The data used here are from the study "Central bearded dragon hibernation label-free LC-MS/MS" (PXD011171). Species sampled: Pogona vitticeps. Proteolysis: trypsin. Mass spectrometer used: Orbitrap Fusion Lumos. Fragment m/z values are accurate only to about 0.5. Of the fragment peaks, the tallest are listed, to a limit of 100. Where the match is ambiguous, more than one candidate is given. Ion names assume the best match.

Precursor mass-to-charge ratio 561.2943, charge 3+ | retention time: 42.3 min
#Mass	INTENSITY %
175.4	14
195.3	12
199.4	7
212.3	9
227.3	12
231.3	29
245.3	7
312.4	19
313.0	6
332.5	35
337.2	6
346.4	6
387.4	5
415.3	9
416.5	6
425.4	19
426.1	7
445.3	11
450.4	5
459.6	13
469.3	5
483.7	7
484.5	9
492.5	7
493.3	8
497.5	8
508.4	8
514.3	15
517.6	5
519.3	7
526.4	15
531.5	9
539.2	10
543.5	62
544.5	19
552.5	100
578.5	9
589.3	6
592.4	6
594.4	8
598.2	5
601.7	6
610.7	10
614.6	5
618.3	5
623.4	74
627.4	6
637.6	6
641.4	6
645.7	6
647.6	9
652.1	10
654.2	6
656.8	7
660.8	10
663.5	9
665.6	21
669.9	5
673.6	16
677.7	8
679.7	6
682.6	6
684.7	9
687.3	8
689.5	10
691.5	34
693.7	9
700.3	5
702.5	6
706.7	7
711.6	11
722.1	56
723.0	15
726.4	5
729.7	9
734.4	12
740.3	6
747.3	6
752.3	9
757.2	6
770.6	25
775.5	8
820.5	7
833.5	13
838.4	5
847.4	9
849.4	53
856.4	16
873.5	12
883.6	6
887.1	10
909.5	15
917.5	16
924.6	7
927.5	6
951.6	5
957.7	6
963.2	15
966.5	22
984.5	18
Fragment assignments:
  312.4 y5++
  337.2 b4
  425.4 y7++
  469.3 y3
  514.3 y14+++
  526.4 y4
  623.4 y5
  673.6 y12++
  722.1 y13++
  734.4 b8 or y6-H2O
  752.3 y6
  770.6 y14++
  833.5 b9
  849.4 y7
Shortlist:
  AAPPPKATVPEPGYMR (confident, 99%)
Theoretical neutral mass: 1680.8658 Da; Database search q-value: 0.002; Protein: Synaptopodin (SYNPO, A0A6J0UP34); Protein's organism: Pogona vitticeps; Residues whose order the peaks leave open: P5-V9, Y14-R16